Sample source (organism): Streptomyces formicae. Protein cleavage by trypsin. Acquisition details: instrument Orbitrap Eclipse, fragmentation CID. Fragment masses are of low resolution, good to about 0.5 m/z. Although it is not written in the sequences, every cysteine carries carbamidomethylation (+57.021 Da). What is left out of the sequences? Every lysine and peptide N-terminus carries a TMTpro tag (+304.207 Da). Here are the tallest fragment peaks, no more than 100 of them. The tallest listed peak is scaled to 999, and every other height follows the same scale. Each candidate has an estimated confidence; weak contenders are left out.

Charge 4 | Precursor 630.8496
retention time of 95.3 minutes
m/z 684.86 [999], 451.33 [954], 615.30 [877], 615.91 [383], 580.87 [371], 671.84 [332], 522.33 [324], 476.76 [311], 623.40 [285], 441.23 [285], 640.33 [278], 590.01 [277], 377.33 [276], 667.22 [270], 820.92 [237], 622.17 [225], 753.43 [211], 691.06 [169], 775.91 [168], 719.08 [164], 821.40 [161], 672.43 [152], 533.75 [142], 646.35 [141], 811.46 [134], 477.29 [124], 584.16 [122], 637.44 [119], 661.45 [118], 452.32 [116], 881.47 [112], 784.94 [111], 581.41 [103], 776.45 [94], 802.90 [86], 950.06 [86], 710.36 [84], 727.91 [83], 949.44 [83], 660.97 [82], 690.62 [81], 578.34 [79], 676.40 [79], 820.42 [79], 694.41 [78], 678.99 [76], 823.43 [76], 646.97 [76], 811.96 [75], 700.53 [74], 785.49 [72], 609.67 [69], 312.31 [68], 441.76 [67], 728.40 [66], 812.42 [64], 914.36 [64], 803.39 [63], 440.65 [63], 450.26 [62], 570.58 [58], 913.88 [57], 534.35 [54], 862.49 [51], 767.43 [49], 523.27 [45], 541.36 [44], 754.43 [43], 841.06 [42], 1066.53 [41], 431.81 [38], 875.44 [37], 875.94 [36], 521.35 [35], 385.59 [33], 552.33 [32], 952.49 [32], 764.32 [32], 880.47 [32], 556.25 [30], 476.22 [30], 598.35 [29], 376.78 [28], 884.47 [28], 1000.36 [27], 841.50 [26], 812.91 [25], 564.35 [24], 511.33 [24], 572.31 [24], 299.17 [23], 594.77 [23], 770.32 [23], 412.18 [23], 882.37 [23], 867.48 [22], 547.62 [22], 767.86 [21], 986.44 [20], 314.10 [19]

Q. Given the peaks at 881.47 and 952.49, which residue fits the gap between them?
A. A residue mass of 71.04, that of alanine (A), matches the observed gap of 71.02.

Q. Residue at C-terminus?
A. Lysine [K].

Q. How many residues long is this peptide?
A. 17 amino acid residues.

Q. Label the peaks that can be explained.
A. 451.33: y1, 615.30: b8++, 580.87: y8-H2O++, 671.84: b9++, 522.33: y2, 476.76: b6++, 623.40: y3, 441.23: b5++ or y5++, 640.33: b3, 590.01: y8++, 753.43: b4, 775.91: y11-H2O++, 719.08: y10-H2O++, 821.40: b12++, 646.35: y9++, 477.29: b2, 637.44: y9-H2O++, 452.32: y1 M+1, 881.47: b5, 784.94: y11++, 727.91: y10++, 949.44: b14++, 676.40: y4-H2O, 694.41: y4, 862.49: y5-H2O, 523.27: y2 M+1, 754.43: b4 M+1, 1066.53: b7, 952.49: b6, 880.47: y5, 884.47: y13++, 882.37: b5 M+1

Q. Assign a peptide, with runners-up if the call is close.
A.
1. GDYLQANYLGQIWATAK [0.99]

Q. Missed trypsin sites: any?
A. The peptide contains none.

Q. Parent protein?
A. peptidylprolyl isomerase (KY5_1441c, A0A291Q428), residues 95 to 111.

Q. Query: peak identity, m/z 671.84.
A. It is b9++ at m/z 671.84: the first 9 residues (GDYLQANYL), charge 2+.